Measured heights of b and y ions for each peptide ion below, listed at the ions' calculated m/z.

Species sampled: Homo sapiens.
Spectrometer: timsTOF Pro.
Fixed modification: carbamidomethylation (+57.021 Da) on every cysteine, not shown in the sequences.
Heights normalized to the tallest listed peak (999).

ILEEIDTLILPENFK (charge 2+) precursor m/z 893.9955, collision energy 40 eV
356.218; 297 b3 | 485.261; 91 b4 | 598.345; 153 b5 | 634.320; 999 y5
713.372; 512 b6 | 747.404; 456 y6 | 814.419; 215 b7 | 860.488; 178 y7
927.503; 269 b8 | 973.572; 234 y8 | 1040.587; 231 b9 | 1074.619; 147 y9
1153.672; 209 b10 | 1189.646; 219 y10 | 1302.730; 94 y11 | 1493.810; 28 b13

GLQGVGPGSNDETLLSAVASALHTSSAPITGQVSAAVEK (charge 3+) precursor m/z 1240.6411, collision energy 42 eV
455.261; 999 b5 | 512.283; 655 b6 | 604.330; 200 y6 | 867.432; 456 b10
1427.246; 663 y29 2+

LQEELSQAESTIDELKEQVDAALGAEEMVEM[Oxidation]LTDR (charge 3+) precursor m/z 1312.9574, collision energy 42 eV
391.194; 638 y3 | 504.278; 703 y4 | 613.319; 527 b5 | 651.313; 574 y5
879.424; 490 y7 | 1143.553; 407 b20 2+ | 1214.590; 999 b22 2+ | 1271.132; 749 b23 2+
1399.682; 537 b26 2+

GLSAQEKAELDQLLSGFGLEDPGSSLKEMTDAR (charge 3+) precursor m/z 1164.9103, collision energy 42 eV
246.156; 719 y2 | 586.283; 739 b6 | 646.319; 999 y12 2+ | 714.378; 100 b7
722.314; 769 y6 | 914.458; 509 b9 | 998.968; 989 y19 2+ | 1496.796; 809 b14

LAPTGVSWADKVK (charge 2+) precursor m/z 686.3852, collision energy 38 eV
560.340; 999 y5 | 833.452; 797 y7 | 932.520; 621 y8 | 989.541; 985 y9
1090.589; 459 y10

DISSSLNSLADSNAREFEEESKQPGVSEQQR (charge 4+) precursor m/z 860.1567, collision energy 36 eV
316.150; 611 b3 | 431.236; 447 y3 | 450.730; 999 y8 2+ | 603.298; 123 b6
647.311; 552 y5 | 803.401; 905 y7 | 804.373; 229 b8 | 900.453; 423 y8
968.948; 370 b18 2+ | 1028.512; 323 y9 | 1031.993; 787 y17 2+ | 1168.049; 488 y20 2+
1225.563; 59 y21 2+ | 1261.081; 511 y22 2+

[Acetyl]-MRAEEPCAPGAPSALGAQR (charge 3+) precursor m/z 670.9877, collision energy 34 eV
400.225; 492 y8 2+ | 431.236; 455 y4 | 544.320; 361 y5 | 615.357; 999 y6
702.389; 345 y7 | 799.442; 502 y8 | 916.365; 340 b7 | 927.501; 220 y10

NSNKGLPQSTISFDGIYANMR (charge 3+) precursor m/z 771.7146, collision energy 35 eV
420.222; 999 b8 2+ | 444.220; 640 b4 | 491.239; 679 y4 | 501.242; 617 b5
514.262; 632 b10 2+ | 614.320; 890 b12 2+ | 614.326; 523 b6 | 654.303; 109 y5
711.378; 523 b7 | 767.387; 726 y6 | 773.878; 624 b15 2+ | 824.408; 866 y7
830.420; 570 b16 2+ | 839.437; 406 b8 | 850.409; 359 y15 2+ | 926.469; 414 b9
939.435; 351 y8 | 1027.517; 578 b10 | 1086.504; 679 y9 | 1140.601; 367 b11
1173.536; 484 y10 | 1227.633; 70 b12 | 1286.620; 741 y11